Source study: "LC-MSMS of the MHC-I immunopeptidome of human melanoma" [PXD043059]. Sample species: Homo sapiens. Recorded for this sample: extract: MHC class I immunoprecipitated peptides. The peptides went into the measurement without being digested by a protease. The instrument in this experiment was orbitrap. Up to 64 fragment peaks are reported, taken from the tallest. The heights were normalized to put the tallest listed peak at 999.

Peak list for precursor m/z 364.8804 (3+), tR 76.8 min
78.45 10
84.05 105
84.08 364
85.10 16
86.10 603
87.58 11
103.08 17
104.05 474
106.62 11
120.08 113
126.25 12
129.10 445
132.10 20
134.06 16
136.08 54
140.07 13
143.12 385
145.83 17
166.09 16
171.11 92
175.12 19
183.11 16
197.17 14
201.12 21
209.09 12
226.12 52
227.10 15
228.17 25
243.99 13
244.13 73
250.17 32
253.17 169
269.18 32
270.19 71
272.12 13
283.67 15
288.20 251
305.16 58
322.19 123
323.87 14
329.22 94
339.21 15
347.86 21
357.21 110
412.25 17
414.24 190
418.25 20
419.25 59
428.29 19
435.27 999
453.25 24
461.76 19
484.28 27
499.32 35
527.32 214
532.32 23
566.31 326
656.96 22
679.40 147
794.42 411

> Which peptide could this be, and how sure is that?
AVKDLMLRF
How sure: 99%

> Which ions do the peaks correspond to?
immonium K-NH3 = 84.08; immonium L/I = 86.10; immonium M = 104.05; immonium F = 120.08; a2 = 143.12; y1 = 166.09; b2 = 171.11; internal VK = 228.17; internal KD = 244.13; internal LR = 270.19; y2-NH3 = 305.16; y2 = 322.19; internal KDL = 357.21; b4 = 414.24; y3-NH3 = 418.25; y3 = 435.27; y7-NH3(2+) = 453.25; y7(2+) = 461.76; a5 = 499.32; b5 = 527.32; y4 = 566.31; y5 = 679.40; y6 = 794.42